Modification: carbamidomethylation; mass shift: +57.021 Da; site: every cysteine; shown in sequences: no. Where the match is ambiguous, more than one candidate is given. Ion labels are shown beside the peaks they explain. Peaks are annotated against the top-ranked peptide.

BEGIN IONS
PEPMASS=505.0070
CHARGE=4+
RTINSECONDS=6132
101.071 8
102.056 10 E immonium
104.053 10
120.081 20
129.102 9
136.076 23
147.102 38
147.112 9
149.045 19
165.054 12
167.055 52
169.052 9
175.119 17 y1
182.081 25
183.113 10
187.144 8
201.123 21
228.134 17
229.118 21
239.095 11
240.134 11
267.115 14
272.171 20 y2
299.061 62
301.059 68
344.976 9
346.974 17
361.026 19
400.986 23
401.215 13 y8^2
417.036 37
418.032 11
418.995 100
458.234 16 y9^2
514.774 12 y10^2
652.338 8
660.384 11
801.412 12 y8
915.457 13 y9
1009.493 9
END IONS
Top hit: ATCDTIVEVLNGGDATKPR - 90%
PTMs: only the fixed ones
Calculated mass: 2015.9946 Da
Error: +2.1 ppm
Share of listed intensity explained: 14%
Order not fixed by the main ion series: A1-V9, G12-K17

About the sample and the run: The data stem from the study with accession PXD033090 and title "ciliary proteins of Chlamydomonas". Sample origin: Chlamydomonas reinhardtii. Recorded for this sample: strain: 21gr (CC-1690, mt+); genotype: wild type; material: cilia. Digested with trypsin. MS2 spectra: HCD, acquired on Q Exactive HF.